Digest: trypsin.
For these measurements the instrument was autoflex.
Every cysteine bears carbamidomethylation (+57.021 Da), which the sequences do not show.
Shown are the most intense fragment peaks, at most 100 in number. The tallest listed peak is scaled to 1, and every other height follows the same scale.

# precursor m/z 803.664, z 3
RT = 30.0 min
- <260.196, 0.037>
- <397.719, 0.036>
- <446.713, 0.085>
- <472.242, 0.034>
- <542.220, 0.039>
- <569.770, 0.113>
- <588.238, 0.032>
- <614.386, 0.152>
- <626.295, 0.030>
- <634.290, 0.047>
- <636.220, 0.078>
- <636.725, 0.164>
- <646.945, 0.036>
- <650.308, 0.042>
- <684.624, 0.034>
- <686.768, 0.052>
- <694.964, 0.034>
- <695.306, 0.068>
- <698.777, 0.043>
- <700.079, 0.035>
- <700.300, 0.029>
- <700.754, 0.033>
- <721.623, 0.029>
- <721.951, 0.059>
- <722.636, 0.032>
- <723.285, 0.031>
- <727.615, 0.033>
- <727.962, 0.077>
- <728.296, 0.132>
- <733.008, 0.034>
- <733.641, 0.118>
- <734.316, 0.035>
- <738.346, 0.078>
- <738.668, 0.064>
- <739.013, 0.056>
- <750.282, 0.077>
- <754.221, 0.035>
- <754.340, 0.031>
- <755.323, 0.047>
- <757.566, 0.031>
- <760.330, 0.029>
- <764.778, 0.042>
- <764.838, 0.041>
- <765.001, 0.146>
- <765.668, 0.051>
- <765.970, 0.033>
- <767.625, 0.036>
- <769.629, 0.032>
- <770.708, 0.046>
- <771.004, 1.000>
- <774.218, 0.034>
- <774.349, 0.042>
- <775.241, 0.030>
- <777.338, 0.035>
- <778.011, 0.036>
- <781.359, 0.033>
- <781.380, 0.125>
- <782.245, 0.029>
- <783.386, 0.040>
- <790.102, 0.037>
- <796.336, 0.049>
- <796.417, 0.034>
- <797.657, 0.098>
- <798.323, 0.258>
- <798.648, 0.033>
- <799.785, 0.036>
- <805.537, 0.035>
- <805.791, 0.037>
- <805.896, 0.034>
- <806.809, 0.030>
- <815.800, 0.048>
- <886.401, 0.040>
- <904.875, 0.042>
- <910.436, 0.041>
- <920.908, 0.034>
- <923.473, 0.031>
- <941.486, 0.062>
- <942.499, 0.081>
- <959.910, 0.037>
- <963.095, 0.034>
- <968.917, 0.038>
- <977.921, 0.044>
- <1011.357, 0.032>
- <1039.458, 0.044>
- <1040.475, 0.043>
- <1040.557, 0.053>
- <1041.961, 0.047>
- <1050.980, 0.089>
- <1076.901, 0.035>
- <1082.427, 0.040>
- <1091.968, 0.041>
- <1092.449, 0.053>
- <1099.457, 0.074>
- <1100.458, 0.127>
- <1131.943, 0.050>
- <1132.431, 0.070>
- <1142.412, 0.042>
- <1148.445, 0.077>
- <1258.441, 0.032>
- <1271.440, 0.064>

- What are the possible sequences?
  IDENS(ph)DKEMEVEES(ph)PEKIK
Chance of being right: 0.99
Close rivals: none found

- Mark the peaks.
  y2 260.20
y7-H2O++ 446.71
y9++ 569.77
y5 614.39
y10++ 634.29
b10++ 636.22
b12++ 750.28
b6 754.22
y12-H2O++ 755.32
y18+++ 765.97
precursor-H3PO4+++ 771.00
y6 781.38
precursor-H2O+++ 797.66
b13-H2O++ 805.79
y7 910.44
y8-H3PO4 941.49
b8 1011.36
y8 1039.46
y9-H3PO4 1040.56
y17-H3PO4++ 1041.96
y17-NH3++ 1082.43
y18-H3PO4++ 1099.46
b18++ 1131.94
b9 1142.41
y18++ 1148.45
b10 1271.44